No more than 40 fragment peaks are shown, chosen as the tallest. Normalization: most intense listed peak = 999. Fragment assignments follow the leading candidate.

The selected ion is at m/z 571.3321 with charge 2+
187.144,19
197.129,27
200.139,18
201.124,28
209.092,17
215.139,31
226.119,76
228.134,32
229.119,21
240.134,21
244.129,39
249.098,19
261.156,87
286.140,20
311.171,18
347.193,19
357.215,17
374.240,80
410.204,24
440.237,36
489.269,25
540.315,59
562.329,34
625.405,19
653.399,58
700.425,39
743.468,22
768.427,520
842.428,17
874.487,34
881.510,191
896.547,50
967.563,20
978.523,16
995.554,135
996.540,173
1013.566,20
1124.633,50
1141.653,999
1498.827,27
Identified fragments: y2 +NK = 261.156 | y3 +L = 374.240 | y4 +D = 489.269 | b4 = 540.315 | b5 +L = 653.399 | b6 +D = 768.427 | b7 +L = 881.510 | b8 +N = 995.554 | y2-NH3 = 244.129 | y3-NH3 = 357.215 | b3-NH3 = 410.204 | b8-NH3 = 978.523 | a5 = 625.405 | a8 = 967.563 | parent-H2O^2+ = 562.329 | parent = 1141.653 | int. LN-CO = 200.139 | int. LD-CO = 201.124 | int. LN = 228.134 | int. LD = 229.119
Possible sequences:
#1 (fo)-LREILDLNK (confidence 0.80)

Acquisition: The biological material was derived from Saccharomyces cerevisiae. Sample conditions: material: affinity pull-down eluate. Proteins were subjected to digestion with trypsin. Acquired on Orbitrap Fusion Lumos. Charge deconvolution was applied to those fragments whose charge was readable.